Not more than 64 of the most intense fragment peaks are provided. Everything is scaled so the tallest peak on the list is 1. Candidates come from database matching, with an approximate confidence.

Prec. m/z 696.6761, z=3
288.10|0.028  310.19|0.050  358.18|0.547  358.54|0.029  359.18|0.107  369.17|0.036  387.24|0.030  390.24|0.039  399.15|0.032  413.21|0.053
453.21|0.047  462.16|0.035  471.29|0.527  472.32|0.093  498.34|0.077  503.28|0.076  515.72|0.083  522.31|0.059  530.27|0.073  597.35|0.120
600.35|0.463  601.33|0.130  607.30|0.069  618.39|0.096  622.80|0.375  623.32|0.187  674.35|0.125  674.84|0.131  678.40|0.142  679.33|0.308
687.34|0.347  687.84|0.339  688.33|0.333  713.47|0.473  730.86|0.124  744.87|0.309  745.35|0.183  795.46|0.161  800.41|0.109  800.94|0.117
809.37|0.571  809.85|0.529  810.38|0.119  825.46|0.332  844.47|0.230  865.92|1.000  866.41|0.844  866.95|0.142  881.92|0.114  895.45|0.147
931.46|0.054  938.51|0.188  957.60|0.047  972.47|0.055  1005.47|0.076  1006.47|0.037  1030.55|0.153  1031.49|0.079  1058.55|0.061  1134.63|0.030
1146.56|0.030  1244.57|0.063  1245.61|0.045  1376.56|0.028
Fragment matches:
mz,ion
358.18,y4
471.29,y5 +L
600.35,y6 +E
713.47,y7 +L
844.47,y8 +M
1030.55,y10 +GE
515.72,y10 2+
597.35,y11 2+ +Y
895.45,b8
1058.55,b9 +Y
1244.57,b11 +GE
622.80,b11 2+
744.87,b13 2+ +ML
809.37,b14 2+ +E
865.92,b15 2+ +L
453.21,y5-H2O
881.92,y16-H2O 2+
679.33,b12-H2O 2+
800.41,b14-H2O 2+
522.31,a5
472.32,y5 iso1
601.33,y6 iso1
1031.49,y10 iso1
1245.61,b11 iso1
Peptide call: IHGLEDVMYGEMLELPGGK
Confidence in the match: 90%
Mods: none | Precursor mass error: -0.1 ppm | Explained intensity: 52% | Bonds covered: 7 of 18

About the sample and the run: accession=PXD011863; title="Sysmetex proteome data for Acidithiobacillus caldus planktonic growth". Sample: Acidithiobacillus caldus. Cells pelleted, proteins acetone-precipitated, urea/thiourea dissolved, reduced, alkylated, digested with LysC and trypsin, STAGE-tip cleanup; nanoUPLC HSS T3 C18, 180 min gradient, LTQ Orbitrap Elite positive mode, CID ion-trap MS/MS. Proteins were cut into peptides with trypsin. What were the spectra measured on? LTQ Orbitrap Elite. MS2 resolution: low (0.5 m/z tolerance).